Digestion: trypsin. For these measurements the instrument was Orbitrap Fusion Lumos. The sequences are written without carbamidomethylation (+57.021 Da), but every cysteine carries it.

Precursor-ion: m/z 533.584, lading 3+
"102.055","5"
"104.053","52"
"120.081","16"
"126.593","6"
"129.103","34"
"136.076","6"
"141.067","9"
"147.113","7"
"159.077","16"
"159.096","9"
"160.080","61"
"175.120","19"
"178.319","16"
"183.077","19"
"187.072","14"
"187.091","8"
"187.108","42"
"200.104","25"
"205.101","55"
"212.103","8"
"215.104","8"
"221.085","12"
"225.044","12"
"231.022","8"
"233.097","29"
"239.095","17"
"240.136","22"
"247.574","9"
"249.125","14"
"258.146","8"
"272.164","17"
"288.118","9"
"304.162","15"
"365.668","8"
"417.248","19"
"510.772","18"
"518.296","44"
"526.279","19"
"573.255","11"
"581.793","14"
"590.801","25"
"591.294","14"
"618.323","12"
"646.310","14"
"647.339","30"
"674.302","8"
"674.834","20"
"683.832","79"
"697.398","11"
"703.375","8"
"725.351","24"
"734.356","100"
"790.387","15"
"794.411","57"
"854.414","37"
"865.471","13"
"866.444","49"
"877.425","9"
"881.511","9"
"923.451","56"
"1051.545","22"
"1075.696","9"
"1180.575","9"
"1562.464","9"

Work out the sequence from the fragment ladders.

The precursor m/z of 533.584 at charge 3+ translates to a neutral mass of 1597.730 Da.

We read the y series from the C-terminus, starting from water plus a proton (19.018):
y1 175.120: +156.102 = R
y2 304.162: +129.042 = E
y3 417.248: +113.086 = L/I
y4 518.296: +101.048 = T
y5 647.339: +129.043 = E
y6 794.411: +147.072 = F
y7 923.451: +129.040 = E
y8 1051.545: +128.094 = K
MH+ minus the last y ion: 547.19 = a gap that this step does not resolve

These singly charged ions give only part of the sequence: <gap 547.19>KEFETLER. Read L as L or I.

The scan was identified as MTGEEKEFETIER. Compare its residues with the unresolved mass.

MTGEE weighs 547.195, for the gap of 547.19.
The peptide's calculated mass is 1597.729 Da.

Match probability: 99%
Peaks accounted for: 175.120 [y1]; 304.162 [y2]; 417.248 [y3]; 518.296 [y4]; 647.339 [y5]; 794.411 [y6]; 923.451 [y7]; 1051.545 [y8]; 526.279 [y8^2]; 590.801 [y9^2]; 683.832 [y11^2]; 734.356 [y12^2]; 233.097 [b2]; 581.793 [y9-H2O^2]; 646.310 [y10-H2O^2]; 725.351 [y12-H2O^2]; 205.101 [a2]; 141.067 [int. TG-H2O]; 159.077 [int. TG]; 187.072 [int. GE]; 240.136 [int. EK-H2O]; 258.146 [int. EK]; 288.118 [int. TGE]; 102.055 [imm(E)]; 104.053 [imm(M)]; 120.081 [imm(F)]